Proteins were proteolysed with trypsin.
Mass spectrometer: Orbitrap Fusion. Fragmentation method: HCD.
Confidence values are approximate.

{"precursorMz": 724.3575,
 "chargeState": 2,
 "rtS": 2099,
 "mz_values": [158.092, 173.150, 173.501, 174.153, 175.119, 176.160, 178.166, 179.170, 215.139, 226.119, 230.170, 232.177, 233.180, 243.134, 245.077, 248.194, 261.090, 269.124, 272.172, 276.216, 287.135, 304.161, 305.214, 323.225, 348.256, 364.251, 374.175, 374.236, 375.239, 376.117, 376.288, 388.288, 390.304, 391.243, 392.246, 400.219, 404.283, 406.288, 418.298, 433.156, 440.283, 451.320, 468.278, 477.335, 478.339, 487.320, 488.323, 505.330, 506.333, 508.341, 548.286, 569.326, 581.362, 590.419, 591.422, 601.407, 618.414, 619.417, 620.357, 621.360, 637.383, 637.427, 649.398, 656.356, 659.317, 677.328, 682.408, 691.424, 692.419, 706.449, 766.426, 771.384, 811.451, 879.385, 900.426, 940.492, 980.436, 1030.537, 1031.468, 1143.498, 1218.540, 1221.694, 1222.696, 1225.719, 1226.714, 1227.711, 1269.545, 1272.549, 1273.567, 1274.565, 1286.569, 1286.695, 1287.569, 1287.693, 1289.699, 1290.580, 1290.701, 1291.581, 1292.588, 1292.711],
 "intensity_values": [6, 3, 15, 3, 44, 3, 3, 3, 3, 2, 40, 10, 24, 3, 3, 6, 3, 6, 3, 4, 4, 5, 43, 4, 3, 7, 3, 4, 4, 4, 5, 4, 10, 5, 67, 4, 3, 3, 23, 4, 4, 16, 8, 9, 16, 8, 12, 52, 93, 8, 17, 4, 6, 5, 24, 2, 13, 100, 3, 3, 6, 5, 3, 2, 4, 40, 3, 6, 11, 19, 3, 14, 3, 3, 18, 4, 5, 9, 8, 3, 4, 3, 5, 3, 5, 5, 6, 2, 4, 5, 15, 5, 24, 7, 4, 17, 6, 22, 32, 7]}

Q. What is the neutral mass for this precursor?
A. 1446.700 Da, the result of (m/z minus 1.00728) times 2.

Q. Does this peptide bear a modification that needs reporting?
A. Yes, the following: a TMTpro tag on the N-terminus.

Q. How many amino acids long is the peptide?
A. Number of residues: 9.

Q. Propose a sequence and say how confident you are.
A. [TMTpro]-YTSDEMLER
Assignment confidence: confident, 99%
Lower-ranked matches: none in contention

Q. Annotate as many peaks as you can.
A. y1-NH3 158.092, y1 175.119, y2-NH3 287.135, y2 304.161, tag ion 305.214, y3-NH3 400.219, a1 440.283, b1 468.278, y4 548.286, b2 569.326, b3 656.356, y5-H2O 659.317, y5 677.328, b4 771.384, y7 879.385, b5 900.426, y8 980.436, b6 1031.468

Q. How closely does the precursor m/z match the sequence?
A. From the calculated m/z, 724.3565, an error of +1.3 ppm follows.

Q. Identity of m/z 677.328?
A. The peak at m/z 677.328 is y5: the last 5 residues (EMLER), charge 1+.